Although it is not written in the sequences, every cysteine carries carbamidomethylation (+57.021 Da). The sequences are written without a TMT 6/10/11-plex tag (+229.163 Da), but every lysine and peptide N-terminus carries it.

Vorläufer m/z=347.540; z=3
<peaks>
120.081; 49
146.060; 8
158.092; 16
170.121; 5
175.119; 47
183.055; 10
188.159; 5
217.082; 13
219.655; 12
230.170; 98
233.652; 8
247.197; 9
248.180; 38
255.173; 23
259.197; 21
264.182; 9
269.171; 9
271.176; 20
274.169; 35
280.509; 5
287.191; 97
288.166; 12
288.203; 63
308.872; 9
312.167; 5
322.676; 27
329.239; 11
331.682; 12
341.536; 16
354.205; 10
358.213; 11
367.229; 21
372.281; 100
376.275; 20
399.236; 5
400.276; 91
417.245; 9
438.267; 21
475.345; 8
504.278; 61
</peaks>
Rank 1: GLHSEIR (secure, 99%)
Modifications: only the fixed ones | Molecular formula: C42[13C]4H78N13[15N]O13 | Matched intensity: 64% | Cleavages seen: 6 of 6 | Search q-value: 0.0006 | Organism: Homo sapiens | Neutral mass: 1039.598 Da | Residues the ladder does not order: none
Ions assigned: {"175.119": "y1", "288.203": "y2", "417.245": "y3", "504.278": "y4", "287.191": "b1", "400.276": "b2", "269.171": "b3^2", "158.092": "y1-NH3", "271.176": "y2-NH3", "399.236": "y3-H2O", "312.167": "y5-H2O^2", "259.197": "a1", "372.281": "a2", "341.536": "prec-H2O^3", "217.082": "SE internal", "230.170": "cleaved tag"}

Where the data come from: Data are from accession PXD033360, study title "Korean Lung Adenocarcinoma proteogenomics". The sample material stems from Homo sapiens. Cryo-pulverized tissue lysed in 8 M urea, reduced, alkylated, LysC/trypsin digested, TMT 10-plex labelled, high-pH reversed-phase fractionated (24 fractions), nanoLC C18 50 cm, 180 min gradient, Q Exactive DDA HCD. Recorded for this sample: material: lung tissue; clinical group: never-smoker lung adenocarcinoma without EGFR or ALK alteration; extract: tryptic peptides, high-pH reversed-phase fraction, global proteome; fraction: 10. Digestion of the proteins employed trypsin. Spectra from Q Exactive, fragmentation method HCD.